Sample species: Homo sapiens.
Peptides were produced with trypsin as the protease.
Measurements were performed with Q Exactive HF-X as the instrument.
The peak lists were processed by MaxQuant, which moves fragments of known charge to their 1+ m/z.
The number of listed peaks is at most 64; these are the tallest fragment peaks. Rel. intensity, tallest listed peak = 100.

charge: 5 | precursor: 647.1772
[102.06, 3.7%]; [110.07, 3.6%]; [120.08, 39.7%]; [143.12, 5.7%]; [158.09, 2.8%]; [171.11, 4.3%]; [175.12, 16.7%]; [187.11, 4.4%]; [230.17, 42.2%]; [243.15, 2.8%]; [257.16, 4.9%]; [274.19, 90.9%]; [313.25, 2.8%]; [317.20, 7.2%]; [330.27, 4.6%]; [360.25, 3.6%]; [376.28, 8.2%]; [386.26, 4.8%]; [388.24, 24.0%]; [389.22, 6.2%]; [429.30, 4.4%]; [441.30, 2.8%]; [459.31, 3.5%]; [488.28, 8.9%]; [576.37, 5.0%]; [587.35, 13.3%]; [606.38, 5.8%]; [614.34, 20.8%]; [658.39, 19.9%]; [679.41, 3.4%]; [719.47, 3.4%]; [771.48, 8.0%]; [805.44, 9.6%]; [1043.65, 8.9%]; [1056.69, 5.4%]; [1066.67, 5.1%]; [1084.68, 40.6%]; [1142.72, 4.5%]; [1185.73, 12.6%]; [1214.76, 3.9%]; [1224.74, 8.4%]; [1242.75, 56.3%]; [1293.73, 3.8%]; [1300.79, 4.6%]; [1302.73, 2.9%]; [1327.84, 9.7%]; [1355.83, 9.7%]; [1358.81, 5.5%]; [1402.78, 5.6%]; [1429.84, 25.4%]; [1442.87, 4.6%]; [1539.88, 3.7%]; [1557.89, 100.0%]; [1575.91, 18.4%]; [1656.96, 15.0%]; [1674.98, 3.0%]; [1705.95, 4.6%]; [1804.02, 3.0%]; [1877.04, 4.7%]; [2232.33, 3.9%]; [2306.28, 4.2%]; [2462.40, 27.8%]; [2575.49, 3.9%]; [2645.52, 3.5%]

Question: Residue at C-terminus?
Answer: R = arginine.

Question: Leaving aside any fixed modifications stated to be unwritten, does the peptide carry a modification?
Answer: Reportable modification: yes; a TMT 6/10/11-plex tag on the N-terminus, a TMT 6/10/11-plex tag on K6 and a TMT 6/10/11-plex tag on K15.

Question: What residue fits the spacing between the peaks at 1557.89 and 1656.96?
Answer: That is a gap of 99.07, so it matches valine (V) (residue mass 99.07).

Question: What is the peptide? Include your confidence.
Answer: {"[TMT6plex]-SAPELK[TMT6plex]TGISDVFAK[TMT6plex]NDLAVVDVR": "very strong, 99%"}

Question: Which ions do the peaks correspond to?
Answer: 102.06 immonium E, 120.08 immonium F, 143.12 int GI-CO, 158.09 y1-NH3, 171.11 int GI, 175.12 y1, 230.17 cleaved tag, 257.16 y2-NH3, 274.19 y2, 317.20 b1, 360.25 a2, 388.24 b2, 389.22 y3, 429.30 int AK[TMT6plex], 441.30 int K[TMT6plex]T-H2O, 459.31 int K[TMT6plex]T, 488.28 y4, 576.37 int FAK[TMT6plex], 587.35 y5, 614.34 b4, 658.39 y6, 771.48 y7, 1056.69 a6, 1066.67 b6-H2O, 1084.68 b6, 1185.73 b7, 1214.76 a8, 1224.74 b8-H2O, 1242.75 b8, 1327.84 a9, 1355.83 b9, 1442.87 b10, 1539.88 b11-H2O, 1557.89 b11, 1575.91 y12, 1656.96 b12, 1674.98 y13, 1804.02 b13, 1877.04 y15, 2232.33 b15, 2645.52 b19

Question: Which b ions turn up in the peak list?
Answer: b1, b2, b4, b6, b7, b8, b9, b10, b11, b12, b13, b15 and b19.

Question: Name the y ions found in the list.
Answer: y1, y2, y3, y4, y5, y6, y7, y12, y13 and y15.

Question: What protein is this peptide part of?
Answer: Nucleolin (NCL, P19338), residues 319 to 342.